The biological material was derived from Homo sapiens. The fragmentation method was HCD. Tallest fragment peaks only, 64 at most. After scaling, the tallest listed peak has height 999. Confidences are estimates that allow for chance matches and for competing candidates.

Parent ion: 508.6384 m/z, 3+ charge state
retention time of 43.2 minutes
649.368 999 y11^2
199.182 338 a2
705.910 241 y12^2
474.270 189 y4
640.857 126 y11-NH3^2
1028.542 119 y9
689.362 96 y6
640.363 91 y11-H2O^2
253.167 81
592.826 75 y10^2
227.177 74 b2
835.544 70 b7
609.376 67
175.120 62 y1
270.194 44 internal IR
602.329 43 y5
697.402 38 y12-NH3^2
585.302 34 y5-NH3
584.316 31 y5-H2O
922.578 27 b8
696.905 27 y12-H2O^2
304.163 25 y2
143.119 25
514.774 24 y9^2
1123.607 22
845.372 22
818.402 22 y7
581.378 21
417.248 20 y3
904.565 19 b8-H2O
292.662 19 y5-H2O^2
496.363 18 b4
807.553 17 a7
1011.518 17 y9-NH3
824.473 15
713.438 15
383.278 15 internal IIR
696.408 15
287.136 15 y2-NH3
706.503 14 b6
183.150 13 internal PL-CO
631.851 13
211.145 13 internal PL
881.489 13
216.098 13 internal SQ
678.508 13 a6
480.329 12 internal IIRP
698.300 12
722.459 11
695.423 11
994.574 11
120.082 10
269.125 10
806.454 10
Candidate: LIIRPLESQGIER (0.99)
Modified residues: none; Chemical formula: C67H118N20O20; Theoretical neutral mass: 1522.8831 Da; Precursor mass error: +6.7 ppm; Matched intensity: 89%; Backbone bonds with an ion: 11 of 12; Source protein: Mediator of RNA polymerase II transcription subunit 7 (MED7, O43513); Precursor neutral mass: 1522.893 Da; Residues whose order the peaks leave open: P5-L6